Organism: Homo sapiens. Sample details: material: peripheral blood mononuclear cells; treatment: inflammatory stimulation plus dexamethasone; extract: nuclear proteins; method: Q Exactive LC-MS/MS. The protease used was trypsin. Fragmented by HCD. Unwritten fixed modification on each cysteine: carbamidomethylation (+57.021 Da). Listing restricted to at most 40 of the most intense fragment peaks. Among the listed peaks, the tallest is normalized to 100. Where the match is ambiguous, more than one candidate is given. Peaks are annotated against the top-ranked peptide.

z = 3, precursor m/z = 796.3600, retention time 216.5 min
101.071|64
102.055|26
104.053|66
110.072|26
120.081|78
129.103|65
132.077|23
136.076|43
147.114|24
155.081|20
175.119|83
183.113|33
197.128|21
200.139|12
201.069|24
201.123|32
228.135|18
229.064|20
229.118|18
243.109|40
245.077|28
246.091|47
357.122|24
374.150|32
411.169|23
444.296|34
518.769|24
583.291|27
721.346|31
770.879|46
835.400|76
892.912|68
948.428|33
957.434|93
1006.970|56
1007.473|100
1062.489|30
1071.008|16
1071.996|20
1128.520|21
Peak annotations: 101.071 imm Q | 102.055 imm E | 104.053 imm M | 120.081 imm F | 175.119 y1 | 200.139 int QV-28 | 201.123 int VE-28 | 228.135 int QV | 229.064 b2-17 | 229.118 int VE | 243.109 int NQ | 245.077 int ED | 246.091 b2 | 357.122 b3-17 | 374.150 b3 | 444.296 y4 | 518.769 y8^2 | 583.291 y9^2 | 721.346 y11^2 | 770.879 y12^2 | 835.400 y13^2 | 892.912 y14^2 | 948.428 y15-18^2 | 957.434 y15^2 | 1006.970 y16^2 | 1007.473 y16^2 13C | 1062.489 y17-17^2 | 1071.008 y17^2
Top candidate: MNQVEDEVFEEFCREIGVR via the M+1 peak [favoured, 75%] or MNQ[+0.9840]VEDEVFEEFCREIGVR [outside chance, 10%]